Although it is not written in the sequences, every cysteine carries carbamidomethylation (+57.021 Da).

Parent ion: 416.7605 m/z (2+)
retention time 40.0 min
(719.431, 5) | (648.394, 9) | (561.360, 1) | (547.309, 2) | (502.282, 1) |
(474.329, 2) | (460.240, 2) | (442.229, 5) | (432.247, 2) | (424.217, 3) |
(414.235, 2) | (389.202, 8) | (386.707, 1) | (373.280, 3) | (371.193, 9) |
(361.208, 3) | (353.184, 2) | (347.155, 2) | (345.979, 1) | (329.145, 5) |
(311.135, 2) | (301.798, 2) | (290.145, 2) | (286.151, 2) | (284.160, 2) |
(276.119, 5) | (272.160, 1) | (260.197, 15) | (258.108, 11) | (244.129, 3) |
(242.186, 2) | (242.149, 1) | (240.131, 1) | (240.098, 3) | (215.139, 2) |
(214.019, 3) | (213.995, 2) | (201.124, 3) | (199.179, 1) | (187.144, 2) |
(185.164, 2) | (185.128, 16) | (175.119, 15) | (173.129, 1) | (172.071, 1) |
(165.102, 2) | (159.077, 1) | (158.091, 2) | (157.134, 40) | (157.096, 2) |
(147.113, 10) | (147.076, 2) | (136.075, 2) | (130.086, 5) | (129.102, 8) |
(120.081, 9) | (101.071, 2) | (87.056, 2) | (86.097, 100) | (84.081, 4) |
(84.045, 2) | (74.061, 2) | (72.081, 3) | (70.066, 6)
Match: LASSTIIK - very high
PTMs: none; Formula: C37H69N9O12; Calculated mass: 831.5066 Da; Share of listed intensity explained: 71%; Cleavages seen: 7 of 7; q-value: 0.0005; Observed mass: 831.506 Da
Fragment ions:
(719.431, 5) y7 | (648.394, 9) y6 | (561.360, 1) y5 | (547.309, 2) unassigned | (502.282, 1) unassigned |
(474.329, 2) y4 | (460.240, 2) b5 | (442.229, 5) b5-H2O | (432.247, 2) a5 | (424.217, 3) unassigned |
(414.235, 2) unassigned | (389.202, 8) SSTI internal | (386.707, 1) unassigned | (373.280, 3) y3 | (371.193, 9) unassigned |
(361.208, 3) unassigned | (353.184, 2) unassigned | (347.155, 2) ASST internal | (345.979, 1) unassigned | (329.145, 5) unassigned |
(311.135, 2) unassigned | (301.798, 2) unassigned | (290.145, 2) unassigned | (286.151, 2) unassigned | (284.160, 2) unassigned |
(276.119, 5) SST internal | (272.160, 1) b3 | (260.197, 15) y2 | (258.108, 11) SST-H2O internal | (244.129, 3) unassigned |
(242.186, 2) y2-H2O | (242.149, 1) unassigned | (240.131, 1) unassigned | (240.098, 3) unassigned | (215.139, 2) TI internal |
(214.019, 3) unassigned | (213.995, 2) unassigned | (201.124, 3) unassigned | (199.179, 1) unassigned | (187.144, 2) TI-CO internal |
(185.164, 2) unassigned | (185.128, 16) b2 | (175.119, 15) unassigned | (173.129, 1) unassigned | (172.071, 1) unassigned |
(165.102, 2) unassigned | (159.077, 1) AS internal | (158.091, 2) unassigned | (157.134, 40) a2 | (157.096, 2) unassigned |
(147.113, 10) y1 | (147.076, 2) unassigned | (136.075, 2) unassigned | (130.086, 5) y1-NH3 | (129.102, 8) y1-H2O |
(120.081, 9) unassigned | (101.071, 2) unassigned | (87.056, 2) unassigned | (86.097, 100) imm L/I | (84.081, 4) imm K-NH3 |
(84.045, 2) unassigned | (74.061, 2) imm T | (72.081, 3) unassigned | (70.066, 6) unassigned

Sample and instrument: The study's record names Bos taurus and Mus musculus. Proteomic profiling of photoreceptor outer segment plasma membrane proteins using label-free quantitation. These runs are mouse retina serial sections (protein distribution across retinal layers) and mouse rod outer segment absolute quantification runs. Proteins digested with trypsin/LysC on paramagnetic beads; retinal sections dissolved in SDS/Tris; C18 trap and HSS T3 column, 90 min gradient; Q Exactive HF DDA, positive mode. Sample conditions: material: retina serial section; section number: 1. Protein digestion was performed with trypsin. Which instrument and fragmentation? Q Exactive HF and HCD.